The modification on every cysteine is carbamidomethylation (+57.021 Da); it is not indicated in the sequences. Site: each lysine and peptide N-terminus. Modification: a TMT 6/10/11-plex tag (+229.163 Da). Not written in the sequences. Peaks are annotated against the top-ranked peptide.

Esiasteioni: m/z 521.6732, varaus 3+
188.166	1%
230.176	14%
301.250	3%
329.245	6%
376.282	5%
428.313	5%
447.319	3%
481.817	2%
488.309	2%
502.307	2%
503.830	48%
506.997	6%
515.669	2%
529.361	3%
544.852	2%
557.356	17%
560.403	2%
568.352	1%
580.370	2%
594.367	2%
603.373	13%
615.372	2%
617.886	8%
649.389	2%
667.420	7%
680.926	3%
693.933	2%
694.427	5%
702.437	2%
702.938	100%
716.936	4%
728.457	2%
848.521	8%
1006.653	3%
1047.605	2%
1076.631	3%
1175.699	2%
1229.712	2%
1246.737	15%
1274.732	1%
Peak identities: no assignments
What it could be: not identified
Neutral mass: 1561.998 Da

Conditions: The sample analysed here came from Escherichia coli. Sample conditions: strain: DH5-alpha; material: cell lysate digest; medium: LB broth. Proteolysis was carried out with trypsin. Instrument used: Orbitrap Fusion. Fragmentation used: HCD.